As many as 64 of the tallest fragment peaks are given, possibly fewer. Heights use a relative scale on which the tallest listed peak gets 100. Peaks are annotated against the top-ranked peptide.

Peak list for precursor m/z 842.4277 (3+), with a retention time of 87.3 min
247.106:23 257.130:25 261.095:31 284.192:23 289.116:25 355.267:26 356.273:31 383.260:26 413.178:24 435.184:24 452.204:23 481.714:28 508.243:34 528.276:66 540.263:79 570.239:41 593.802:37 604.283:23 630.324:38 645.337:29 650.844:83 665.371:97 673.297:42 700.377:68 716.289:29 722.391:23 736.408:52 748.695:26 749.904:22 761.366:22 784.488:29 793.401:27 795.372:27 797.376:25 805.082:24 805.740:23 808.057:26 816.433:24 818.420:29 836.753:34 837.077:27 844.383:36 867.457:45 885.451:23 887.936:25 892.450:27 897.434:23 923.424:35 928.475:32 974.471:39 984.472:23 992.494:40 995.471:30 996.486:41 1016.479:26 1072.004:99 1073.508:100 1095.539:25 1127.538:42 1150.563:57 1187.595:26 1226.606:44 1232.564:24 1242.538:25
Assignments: y(20)++ = 1072.004 | y(7) = 665.371 | y(8) = 736.408 | y(9) = 867.457 | y(12) = 1226.606 | y(11) = 1127.538 | y(10) = 996.486 | prec-NH3+++ = 836.753 | y(17)++ = 892.450 | a(4) = 355.267 | b(4) = 383.260 | b(3) = 284.192
Match: LIGVC[Carbamidomethyl]QAEALMLVMEMAGGGPLHK (90%)
PTMs: carbamidomethylation on C5 | Formula: C109H185N29O31S4 | Calculated monoisotopic mass: 2524.2674 Da | Precursor mass error: -2.4 ppm | Matched intensity: 24% | Bonds covered: 9 of 23 | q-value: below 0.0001 | Taxon: Homo sapiens | Precursor neutral mass: 2524.261 Da | Order taken from the database: L1-G3, C5-A7, E8-L12, G18-K24

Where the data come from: Sample source (organism): Homo sapiens. Recorded for this sample: material: esophagogastric junction tissue. Peptides were generated by digestion with trypsin. Instrument used: autoflex.